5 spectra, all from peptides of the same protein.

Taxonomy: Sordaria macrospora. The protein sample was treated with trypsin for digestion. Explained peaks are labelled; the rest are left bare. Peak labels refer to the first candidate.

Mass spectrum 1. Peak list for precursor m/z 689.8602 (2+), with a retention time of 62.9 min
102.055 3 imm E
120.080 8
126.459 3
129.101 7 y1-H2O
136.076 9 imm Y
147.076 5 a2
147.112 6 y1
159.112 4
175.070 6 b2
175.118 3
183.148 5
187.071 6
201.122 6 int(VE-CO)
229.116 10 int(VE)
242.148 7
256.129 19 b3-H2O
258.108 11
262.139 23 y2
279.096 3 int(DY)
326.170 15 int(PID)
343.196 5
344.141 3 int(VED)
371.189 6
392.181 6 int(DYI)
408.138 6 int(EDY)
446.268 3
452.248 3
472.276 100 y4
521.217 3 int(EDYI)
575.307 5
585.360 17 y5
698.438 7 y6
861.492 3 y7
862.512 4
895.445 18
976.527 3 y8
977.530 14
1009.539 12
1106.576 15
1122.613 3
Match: SSVEDYIIPIDK
Confidence: 99%

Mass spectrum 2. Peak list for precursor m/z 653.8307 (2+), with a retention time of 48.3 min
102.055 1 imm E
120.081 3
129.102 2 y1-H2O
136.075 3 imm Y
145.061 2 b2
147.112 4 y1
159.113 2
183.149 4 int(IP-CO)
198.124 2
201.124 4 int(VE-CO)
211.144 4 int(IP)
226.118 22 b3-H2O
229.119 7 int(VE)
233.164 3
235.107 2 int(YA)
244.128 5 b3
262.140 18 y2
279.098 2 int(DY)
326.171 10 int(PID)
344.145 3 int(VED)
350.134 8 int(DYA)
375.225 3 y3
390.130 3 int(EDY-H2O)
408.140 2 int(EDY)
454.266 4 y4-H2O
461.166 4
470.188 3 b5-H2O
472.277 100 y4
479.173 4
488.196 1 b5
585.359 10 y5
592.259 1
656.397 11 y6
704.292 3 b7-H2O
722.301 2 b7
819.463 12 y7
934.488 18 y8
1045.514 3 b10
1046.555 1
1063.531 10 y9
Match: GSVEDYAIPIDK
Confidence: 99%

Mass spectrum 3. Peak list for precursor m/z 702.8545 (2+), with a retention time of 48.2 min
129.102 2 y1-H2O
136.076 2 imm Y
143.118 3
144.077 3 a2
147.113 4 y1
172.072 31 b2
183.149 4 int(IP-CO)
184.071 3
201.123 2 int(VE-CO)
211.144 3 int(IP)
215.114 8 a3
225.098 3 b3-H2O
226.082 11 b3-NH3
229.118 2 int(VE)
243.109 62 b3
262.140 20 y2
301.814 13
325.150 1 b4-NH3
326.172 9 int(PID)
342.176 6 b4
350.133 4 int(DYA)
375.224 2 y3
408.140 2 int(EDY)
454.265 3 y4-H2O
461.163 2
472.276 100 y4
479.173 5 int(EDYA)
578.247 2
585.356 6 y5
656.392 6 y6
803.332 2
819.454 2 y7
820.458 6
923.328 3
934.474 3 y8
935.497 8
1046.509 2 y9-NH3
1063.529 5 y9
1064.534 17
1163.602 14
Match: NGAVEDYAIPIDK
Confidence: 99%

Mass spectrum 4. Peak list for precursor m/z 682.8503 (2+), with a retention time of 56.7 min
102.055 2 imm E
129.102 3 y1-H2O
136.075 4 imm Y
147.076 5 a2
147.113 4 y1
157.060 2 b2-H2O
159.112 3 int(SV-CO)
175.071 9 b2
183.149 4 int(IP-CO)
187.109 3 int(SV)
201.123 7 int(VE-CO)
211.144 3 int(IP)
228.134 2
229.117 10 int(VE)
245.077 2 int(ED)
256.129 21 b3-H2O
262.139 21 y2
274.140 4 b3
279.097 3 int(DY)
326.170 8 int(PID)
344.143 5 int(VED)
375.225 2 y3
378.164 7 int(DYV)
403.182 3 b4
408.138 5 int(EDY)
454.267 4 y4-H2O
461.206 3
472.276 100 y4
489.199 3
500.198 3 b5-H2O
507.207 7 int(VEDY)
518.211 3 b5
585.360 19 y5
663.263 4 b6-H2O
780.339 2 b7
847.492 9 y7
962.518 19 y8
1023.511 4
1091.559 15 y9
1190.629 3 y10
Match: SSVEDYVIPIDK
Confidence: 99%

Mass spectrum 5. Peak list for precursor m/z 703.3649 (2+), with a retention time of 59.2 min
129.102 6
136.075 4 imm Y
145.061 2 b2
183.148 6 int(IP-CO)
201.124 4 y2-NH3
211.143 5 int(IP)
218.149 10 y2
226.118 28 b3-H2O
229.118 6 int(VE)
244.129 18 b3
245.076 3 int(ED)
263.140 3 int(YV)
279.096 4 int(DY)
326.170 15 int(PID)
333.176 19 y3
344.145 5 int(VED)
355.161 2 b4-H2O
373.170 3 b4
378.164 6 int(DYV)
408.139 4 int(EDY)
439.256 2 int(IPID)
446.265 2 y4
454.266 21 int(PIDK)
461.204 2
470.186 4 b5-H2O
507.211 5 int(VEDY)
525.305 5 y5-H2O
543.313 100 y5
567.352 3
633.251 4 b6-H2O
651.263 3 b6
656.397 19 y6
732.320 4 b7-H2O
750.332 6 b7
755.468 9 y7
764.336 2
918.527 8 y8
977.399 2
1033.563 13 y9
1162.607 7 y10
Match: GSVEDYVIPIDKA
Confidence: 99%

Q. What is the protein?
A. Uncharacterized protein (SMACR_09010, A0A8S8ZXC1).

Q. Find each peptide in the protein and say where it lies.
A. SSVEDYVIPIDK (38-49), NGAVEDYAIPIDK (77-89), GSVEDYAIPIDK (132-143), SSVEDYIIPIDK (197-208), GSVEDYVIPIDKA (236-248).

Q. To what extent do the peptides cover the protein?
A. That is 62 of 248 residues, so 25%.